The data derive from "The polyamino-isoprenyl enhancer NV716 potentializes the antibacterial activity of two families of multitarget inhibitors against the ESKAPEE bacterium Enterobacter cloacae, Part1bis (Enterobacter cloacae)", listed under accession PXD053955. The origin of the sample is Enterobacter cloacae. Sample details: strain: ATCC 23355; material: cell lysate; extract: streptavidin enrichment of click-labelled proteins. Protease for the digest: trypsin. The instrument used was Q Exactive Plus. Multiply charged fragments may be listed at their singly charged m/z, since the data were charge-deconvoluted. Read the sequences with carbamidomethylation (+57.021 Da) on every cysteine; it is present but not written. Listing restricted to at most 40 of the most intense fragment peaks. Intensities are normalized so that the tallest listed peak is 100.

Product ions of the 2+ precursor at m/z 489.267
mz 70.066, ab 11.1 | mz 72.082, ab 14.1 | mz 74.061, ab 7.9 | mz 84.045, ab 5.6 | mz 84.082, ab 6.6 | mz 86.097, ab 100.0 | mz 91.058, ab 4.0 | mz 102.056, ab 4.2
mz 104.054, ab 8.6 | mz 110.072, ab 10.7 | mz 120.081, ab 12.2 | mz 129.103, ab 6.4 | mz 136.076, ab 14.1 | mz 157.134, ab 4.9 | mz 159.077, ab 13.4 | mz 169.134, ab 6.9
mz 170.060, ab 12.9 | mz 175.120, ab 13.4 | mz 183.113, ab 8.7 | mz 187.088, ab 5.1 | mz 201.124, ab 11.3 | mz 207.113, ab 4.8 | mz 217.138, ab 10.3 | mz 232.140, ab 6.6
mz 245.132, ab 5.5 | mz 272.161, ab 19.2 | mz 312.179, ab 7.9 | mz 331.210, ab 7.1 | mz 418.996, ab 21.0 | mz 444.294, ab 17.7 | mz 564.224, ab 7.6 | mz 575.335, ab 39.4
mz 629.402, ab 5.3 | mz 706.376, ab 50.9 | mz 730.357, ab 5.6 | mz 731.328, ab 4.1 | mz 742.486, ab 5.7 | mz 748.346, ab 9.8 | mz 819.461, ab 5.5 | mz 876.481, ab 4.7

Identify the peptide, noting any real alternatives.
TGLMMLVGR, 0.99

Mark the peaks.
86.097: L/I immonium
706.376: y6
575.335: y5
272.161: b3
444.294: y4
72.082: V immonium
159.077: b2
175.120: y1
217.138: internal LM-CO
104.054: M immonium
74.061: a1
331.210: y3
232.140: y2
819.461: y7
245.132: internal LM
876.481: y8

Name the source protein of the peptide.
NADH dehydrogenase (TUM16652_06380, A0ABD0BPY5), residues 414 to 422; the same sequence is also encoded elsewhere (other genes: 8).

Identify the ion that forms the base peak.
The m/z 86.097 peak is L/I immonium, meaning the immonium ion of leucine or isoleucine.